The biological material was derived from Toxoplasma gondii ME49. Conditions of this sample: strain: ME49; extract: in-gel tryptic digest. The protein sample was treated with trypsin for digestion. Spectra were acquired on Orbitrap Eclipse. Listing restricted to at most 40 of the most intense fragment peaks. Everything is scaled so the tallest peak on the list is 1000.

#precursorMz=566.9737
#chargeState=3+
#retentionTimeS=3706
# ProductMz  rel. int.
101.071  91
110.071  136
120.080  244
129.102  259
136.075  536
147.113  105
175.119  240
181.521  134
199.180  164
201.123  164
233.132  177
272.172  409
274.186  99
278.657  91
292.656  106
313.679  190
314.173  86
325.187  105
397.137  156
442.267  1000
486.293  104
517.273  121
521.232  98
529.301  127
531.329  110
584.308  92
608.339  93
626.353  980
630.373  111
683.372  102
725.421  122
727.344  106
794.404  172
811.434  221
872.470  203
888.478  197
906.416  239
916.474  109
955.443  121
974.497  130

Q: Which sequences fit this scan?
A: ITANSPVQYVPSPPTK (confidence 0.99)

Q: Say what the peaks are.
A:
- 101.071: immonium Q
- 129.102: y1-H2O
- 136.075: immonium Y
- 147.113: y1
- 313.679: y6²⁺
- 325.187: int(PVQ)
- 442.267: y4
- 529.301: y5
- 584.308: b6
- 608.339: y6-H2O
- 626.353: y6
- 683.372: b7
- 725.421: y7
- 794.404: b8-NH3
- 811.434: b8
- 888.478: y8
- 974.497: b9

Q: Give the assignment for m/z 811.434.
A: The ion b8 gives the peak at m/z 811.434; it corresponds to the first 8 residues (ITANSPVQ), charge 1+.